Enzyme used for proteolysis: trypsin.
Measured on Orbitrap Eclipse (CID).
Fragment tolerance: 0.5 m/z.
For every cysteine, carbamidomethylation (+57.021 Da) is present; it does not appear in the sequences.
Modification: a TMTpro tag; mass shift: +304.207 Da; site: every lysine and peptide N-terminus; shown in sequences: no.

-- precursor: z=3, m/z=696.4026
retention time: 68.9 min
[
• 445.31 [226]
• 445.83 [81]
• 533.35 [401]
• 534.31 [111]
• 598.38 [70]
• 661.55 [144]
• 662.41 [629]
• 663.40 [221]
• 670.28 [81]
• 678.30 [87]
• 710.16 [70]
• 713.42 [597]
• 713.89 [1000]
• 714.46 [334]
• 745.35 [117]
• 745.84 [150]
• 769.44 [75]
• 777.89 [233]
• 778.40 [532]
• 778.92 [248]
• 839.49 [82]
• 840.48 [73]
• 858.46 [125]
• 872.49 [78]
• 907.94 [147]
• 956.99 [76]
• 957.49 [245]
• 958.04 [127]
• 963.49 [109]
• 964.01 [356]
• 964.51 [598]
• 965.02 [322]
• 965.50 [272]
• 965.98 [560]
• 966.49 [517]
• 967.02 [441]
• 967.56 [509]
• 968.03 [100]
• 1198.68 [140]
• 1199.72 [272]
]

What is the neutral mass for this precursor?
2086.186 Da, the result of (m/z minus 1.00728) times 3.

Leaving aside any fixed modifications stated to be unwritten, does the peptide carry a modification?
No, none to report.

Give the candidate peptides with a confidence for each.
LDEARPYVAVAPQVVR (99%)

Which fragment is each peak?
598.38 y5, 839.49 y8, 1198.68 y11, 678.30 y12(2+), 713.89 y13(2+), 778.40 y14(2+), 533.35 b2, 662.41 b3, 445.31 b5(2+), 710.16 b10(2+), 745.84 b11(2+), 858.46 b13(2+), 907.94 b14(2+), 957.49 b15(2+), 872.49 b5-NH3, 534.31 b2 M+1, 663.40 b3 M+1

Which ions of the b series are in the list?
b2, b3, b5, b10, b11, b13, b14 and b15.

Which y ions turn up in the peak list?
y5, y8, y11, y12, y13 and y14.

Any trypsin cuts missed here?
No site was missed.